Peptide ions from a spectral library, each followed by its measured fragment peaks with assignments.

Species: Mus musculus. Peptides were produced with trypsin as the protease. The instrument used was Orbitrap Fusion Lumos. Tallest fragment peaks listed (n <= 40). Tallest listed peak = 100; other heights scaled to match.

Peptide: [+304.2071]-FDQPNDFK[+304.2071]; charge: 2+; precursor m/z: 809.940
175.119	8	?
230.170	37	?
232.177	15	?
272.172	6	?
305.214	41	intact tag
327.130	7	internal PND
363.181	10	?
388.288	11	?
424.288	19	a1
451.320	56	y1
452.283	37	b1
522.357	14	?
567.309	100	b2
584.337	9	?
598.388	58	y2
612.306	7	?
667.374	18	a3
695.367	61	b3
713.414	16	y3
764.376	12	?
768.390	13	?
796.391	9	?
827.456	7	y4
879.424	9	?
906.468	9	b5
924.509	75	y5
1021.489	41	b6
1034.558	11	y6-H2O
1035.544	28	y6-NH3
1040.460	29	?
1052.567	11	y6
1167.594	12	y7
1168.575	11	?
1314.664	6	?
1389.710	7	?
1441.718	11	?
1444.731	8	?
1458.738	40	?
1461.750	15	?
1462.753	51	?
Reliability: 0.99

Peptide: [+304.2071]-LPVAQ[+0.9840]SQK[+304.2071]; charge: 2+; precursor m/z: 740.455
169.133	4	?
175.118	3	?
230.169	12	?
268.165	3	internal PVA
304.229	4	?
305.213	26	intact tag
321.208	5	?
323.224	3	?
388.287	5	?
390.230	3	?
390.302	33	a1
397.208	2	internal PVAQ[+0.9840]
417.294	2	?
418.297	100	b1
451.318	24	y1
515.352	2	b2
579.377	8	y2
586.423	3	a3
614.418	14	b3
666.409	19	y3
685.455	6	b4
708.415	7	?
708.881	4	?
722.430	5	?
795.452	12	y4
814.497	7	b5
833.444	3	?
866.488	20	y5
902.473	4	?
907.491	7	?
965.429	3	?
965.552	2	y6
1029.591	3	b7
1044.594	3	y7-H2O
1047.595	3	?
1062.609	73	y7
1175.689	3	?
1250.732	6	?
1318.764	9	?
1322.776	20	?
Reliability: 0.99

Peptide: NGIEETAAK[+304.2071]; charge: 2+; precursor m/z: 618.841
110.071	5	?
143.118	6	?
144.077	12	a2
172.071	59	b2
175.119	6	?
213.087	5	?
226.118	6	?
230.170	18	?
233.180	7	?
240.134	10	?
241.081	6	internal EE-H2O
243.133	6	internal IE
257.161	6	a3
259.092	10	internal EE
267.145	7	b3-H2O
268.129	15	b3-NH3
285.155	57	b3
305.214	14	intact tag
324.119	6	?
336.199	7	?
342.129	10	?
388.288	10	?
396.187	4	b4-H2O
414.198	7	b4
416.282	9	?
451.319	97	y1
489.241	5	?
522.356	100	y2
554.811	4	?
564.404	5	?
593.393	64	y3
602.346	5	?
694.441	56	y4
805.472	10	y5-H2O
823.482	28	y5
934.514	9	y6-H2O
952.524	35	y6
1032.500	7	?
1172.614	4	?
1192.637	14	?
Reliability: 0.99

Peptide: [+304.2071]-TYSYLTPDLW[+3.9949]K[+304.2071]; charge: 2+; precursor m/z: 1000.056
110.071	14	?
120.081	19	?
136.076	19	imm(Y)
230.170	36	?
233.179	28	?
252.134	18	?
305.214	65	intact tag
319.194	29	?
321.209	19	?
323.226	16	?
388.287	19	?
406.262	64	b1
451.320	100	y1
564.319	15	?
570.328	17	?
625.373	14	?
638.344	14	b3-H2O
641.393	25	y2
656.357	35	b3
677.395	14	?
682.390	18	?
709.387	30	?
754.486	18	y3
792.427	20	?
802.412	14	?
807.430	15	?
811.441	20	?
819.418	43	b4
901.553	29	?
932.498	27	b5
966.560	22	y5
967.559	68	?
992.546	15	?
1033.544	15	b6
1034.555	47	?
1068.614	20	?
1247.631	15	?
1618.961	13	?
1841.979	17	?
1845.986	29	?
Reliability: 0.90